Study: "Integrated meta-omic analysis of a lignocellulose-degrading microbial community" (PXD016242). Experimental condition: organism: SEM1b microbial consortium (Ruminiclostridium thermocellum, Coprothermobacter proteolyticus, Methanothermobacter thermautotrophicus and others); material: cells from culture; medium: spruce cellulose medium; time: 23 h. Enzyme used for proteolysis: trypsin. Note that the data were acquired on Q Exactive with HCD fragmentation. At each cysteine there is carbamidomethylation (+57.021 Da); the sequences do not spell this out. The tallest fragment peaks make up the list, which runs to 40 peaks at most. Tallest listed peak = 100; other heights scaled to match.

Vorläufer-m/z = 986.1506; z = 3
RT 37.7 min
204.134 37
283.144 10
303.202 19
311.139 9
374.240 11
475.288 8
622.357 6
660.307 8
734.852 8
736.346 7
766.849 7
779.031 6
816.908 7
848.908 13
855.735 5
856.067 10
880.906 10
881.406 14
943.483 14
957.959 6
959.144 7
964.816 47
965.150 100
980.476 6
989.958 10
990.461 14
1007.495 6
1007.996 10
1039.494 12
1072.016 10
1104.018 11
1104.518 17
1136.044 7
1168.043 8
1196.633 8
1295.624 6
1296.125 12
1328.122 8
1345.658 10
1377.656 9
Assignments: 204.134 -> y2, 303.202 -> y3, 374.240 -> y4, 475.288 -> y5, 622.357 -> y6, 1196.633 -> y11, 766.849 -> b13++, 880.906 -> b15++, 989.958 -> b17++, 1039.494 -> b18++, 1104.018 -> b19++, 1168.043 -> b20++, 964.816 -> precursor-CH4SO+++, 980.476 -> precursor-NH3+++, 881.406 -> b15++ isotope, 965.150 -> precursor-CH4SO+++ isotope, 990.461 -> b17++ isotope, 1104.518 -> b19++ isotope
Call: M(ox)RVM(ox)ISATHSRDDLDFAVEQFTAVGK (probable)
Mods: oxidation on M1 and oxidation on M4 | Monoisotopic mass: 2955.4219 Da | Error: +2.7 ppm | Explained intensity: 65% | Cleavages seen: 10 of 25 | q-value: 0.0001 | From protein: 8-amino-7-oxononanoate synthase (COPRO5265_1289, B5Y9Z4) | Stretches of unproven order: M1-D13, L14-D15, F16-A17, G25-K26